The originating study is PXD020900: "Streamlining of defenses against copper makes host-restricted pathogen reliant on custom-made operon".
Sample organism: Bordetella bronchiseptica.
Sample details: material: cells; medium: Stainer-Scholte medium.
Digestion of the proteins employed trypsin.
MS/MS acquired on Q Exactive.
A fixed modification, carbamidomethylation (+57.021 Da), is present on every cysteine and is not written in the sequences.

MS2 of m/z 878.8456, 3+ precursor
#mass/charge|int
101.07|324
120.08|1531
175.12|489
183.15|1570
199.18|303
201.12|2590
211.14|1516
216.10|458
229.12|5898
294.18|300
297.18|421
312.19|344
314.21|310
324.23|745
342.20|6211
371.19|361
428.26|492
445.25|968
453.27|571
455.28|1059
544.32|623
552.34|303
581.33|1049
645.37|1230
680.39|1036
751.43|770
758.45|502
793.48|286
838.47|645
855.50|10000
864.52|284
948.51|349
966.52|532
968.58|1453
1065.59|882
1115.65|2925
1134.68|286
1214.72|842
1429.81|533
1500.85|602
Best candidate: DLILPIIEQVASQVFIPLTVGGGVR (0.99)
Chemical formula: C122H204N30O34; Monoisotopic mass: 2633.5156 Da; Error: -0.2 ppm; Intensity explained: 92%; Bond coverage: 15 of 24; Precursor neutral mass: 2633.515 Da; Stretches of unproven order: D1-L2, I6-V10, S12-Q13, G21-V24
Peaks accounted for: y(9) (855.50) | b(3) (342.20) | b(2) (229.12) | y(11) (1115.65) | a(2) (201.12) | int. LP-CO (183.15) | F immonium (120.08) | int. LP (211.14) | y(10) (968.58) | y(7) (645.37) | b(4) (455.28) | int. PIIEQ (581.33) | int. PIIEQV (680.39) | y(5) (445.25) | y(12) (1214.72) | int. ILP (324.23) | y(9)-NH3 (838.47) | y(6) (544.32) | y(15) (1500.85) | int. PIIE (453.27) | y(14) (1429.81) | y(8) (758.45) | y(1) (175.12) | int. SQ (216.10) | int. IEQ (371.19) | int. PLT (312.19) | Q immonium (101.07) | a(3) (314.21) | b(5) (552.34) | int. PLT-H2O (294.18) | b(10) (1134.68)